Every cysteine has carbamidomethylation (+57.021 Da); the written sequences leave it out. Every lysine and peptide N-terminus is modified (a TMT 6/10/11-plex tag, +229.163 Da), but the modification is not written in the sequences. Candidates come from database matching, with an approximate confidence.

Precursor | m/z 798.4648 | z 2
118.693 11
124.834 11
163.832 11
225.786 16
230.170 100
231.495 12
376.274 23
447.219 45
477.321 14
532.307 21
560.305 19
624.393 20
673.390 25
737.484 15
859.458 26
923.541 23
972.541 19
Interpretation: GCILGELFTK
Match confidence: secure, 99%
Modifications: only the fixed ones
Chemical formula: C67[13C]8H124N14[15N]2O19S
Monoisotopic mass: 1594.9158 Da
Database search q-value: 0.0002
Precursor neutral mass: 1594.915 Da
Termini: one end was not made by the enzyme
Order not shown by the fragments: G1-C2, G5-E6
Peak identities:
118.693 11 none
124.834 11 none
163.832 11 none
225.786 16 none
230.170 100 intact tag
231.495 12 none
376.274 23 y1
447.219 45 b2
477.321 14 y2
532.307 21 a3
560.305 19 b3
624.393 20 y3
673.390 25 b4
737.484 15 y4
859.458 26 b6
923.541 23 y6
972.541 19 b7

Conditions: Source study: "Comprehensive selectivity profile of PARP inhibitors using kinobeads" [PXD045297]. Biological source: Homo sapiens. Experimental condition: material: lysate mix of HEK293, K-562, HepG2 cells and placenta; method: kinobeads pull-down, TMT labelled. The digestion used trypsin.